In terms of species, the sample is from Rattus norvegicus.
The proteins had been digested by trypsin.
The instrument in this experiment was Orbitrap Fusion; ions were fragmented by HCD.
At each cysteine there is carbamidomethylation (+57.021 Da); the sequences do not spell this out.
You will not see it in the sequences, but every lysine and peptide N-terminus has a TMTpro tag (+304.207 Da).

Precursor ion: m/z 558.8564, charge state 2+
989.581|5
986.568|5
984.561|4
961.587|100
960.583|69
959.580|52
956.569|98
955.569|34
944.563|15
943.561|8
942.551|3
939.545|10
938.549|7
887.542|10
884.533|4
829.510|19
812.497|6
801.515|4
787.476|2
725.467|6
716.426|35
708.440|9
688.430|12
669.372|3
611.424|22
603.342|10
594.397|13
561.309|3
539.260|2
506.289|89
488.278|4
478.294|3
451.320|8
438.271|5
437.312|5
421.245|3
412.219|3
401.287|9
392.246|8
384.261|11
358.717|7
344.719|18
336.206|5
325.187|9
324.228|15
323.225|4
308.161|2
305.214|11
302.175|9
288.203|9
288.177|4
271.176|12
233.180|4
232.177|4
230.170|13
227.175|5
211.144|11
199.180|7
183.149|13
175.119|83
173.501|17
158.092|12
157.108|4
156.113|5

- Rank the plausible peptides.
  SNPILLR, 0.99

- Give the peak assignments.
  m/z 157.108: y1-H2O+
m/z 158.092: y1-NH3+
m/z 175.119: y1+
m/z 271.176: y2-NH3+
m/z 288.203: y2+
m/z 305.214: cleaved tag
m/z 324.228: internal PIL
m/z 325.187: internal NPI
m/z 384.261: y3-NH3+
m/z 392.246: b1+
m/z 401.287: y3+
m/z 437.312: internal PILL
m/z 438.271: internal NPIL
m/z 478.294: a2+
m/z 488.278: b2-H2O+
m/z 506.289: b2+
m/z 594.397: y5-NH3+
m/z 603.342: b3+
m/z 611.424: y5+
m/z 688.430: a4+
m/z 708.440: y6-NH3+
m/z 716.426: b4+
m/z 725.467: y6+
m/z 801.515: a5+
m/z 829.510: b5+

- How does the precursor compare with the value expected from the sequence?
  Error in ppm: -0.4 (calculated m/z 558.8566).

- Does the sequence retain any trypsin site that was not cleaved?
  None were missed.

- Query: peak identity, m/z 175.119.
  The annotation at m/z 175.119 is y1+, which stands for the last residue (R), charge 1+.